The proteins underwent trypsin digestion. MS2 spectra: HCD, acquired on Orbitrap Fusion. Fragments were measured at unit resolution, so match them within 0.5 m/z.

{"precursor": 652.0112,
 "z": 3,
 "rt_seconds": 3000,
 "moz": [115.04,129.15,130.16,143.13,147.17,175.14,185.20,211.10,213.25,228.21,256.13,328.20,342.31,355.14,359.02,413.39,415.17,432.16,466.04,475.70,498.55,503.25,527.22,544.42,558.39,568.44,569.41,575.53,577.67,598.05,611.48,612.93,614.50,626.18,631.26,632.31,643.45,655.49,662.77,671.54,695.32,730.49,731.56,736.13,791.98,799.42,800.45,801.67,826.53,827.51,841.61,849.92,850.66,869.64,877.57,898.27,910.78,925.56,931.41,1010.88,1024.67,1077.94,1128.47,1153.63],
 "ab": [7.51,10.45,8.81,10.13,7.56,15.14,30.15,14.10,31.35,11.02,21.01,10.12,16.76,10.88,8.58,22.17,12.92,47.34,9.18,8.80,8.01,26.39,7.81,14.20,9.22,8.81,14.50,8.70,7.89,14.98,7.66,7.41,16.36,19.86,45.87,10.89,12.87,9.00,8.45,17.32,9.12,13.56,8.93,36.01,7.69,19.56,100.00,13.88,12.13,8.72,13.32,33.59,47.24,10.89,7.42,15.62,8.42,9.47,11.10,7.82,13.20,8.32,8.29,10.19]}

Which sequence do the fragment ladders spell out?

For the precursor at m/z 652.0112 in charge state 3+, the neutral mass is 1953.012 Da.

y series, C-terminal residue first, counted from water plus a proton (19.018):
y1 175.14: +156.12 = R
y3 432.16: +257.02 = perhaps A + W, or C(+57.02) + P, or E + K/Q, or R + T (order unknown)
y4 503.25: +71.09 = A
y5 631.26: +128.01 = K/Q
y6 730.49: +99.23 = V
y(n) 1128.47: +397.98 = residues not identified by this step
Between the last y ion and the whole peptide (MH+): 825.55 = residues not identified by this step

Beginning at a proton (1.007), read the b ions from the N-terminus:
b2 143.13: +142.12 = perhaps A + A
b3 256.13: +113.00 = L/I
b4 355.14: +99.01 = V
b(n) 826.53: +471.39 = residues not identified by this step
b(n) 925.56: +99.03 = V
b(n) 1024.67: +99.11 = V
b(n) 1153.63: +128.96 = E

Across the two ladders, b 1153.63 to the complement of y 730.49: 70.91 = A

That gives [142.12]LV[471.39]VVEAV(K/Q)A[257.02]R; these steps do not settle the rest. Any L could be I.

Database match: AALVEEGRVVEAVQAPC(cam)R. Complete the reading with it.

The gap of 142.12 is AA, calculated 142.074.
The gap of 471.39 is EEGR, calculated 471.208.
The gap of 257.02 is PC(cam), calculated 257.083.
The whole peptide comes to 1953.010 Da, against 1953.012 measured.

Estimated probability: 99%
Annotation:
y14++	800.45
y3	432.16
y5	631.26
y13++	736.13
y15++	849.92
y4	503.25
b3	256.13
y12++	671.54
y1	175.14
y6	730.49
b10	1024.67
y3-NH3	415.17
b8	826.53
a3	228.21
y5 iso1	632.31
b4	355.14
b11	1153.63
b2	143.13
b9	925.56
b11-H2O++	568.44
y10	1128.47
b11++	577.67
a2	115.04
b12++	612.93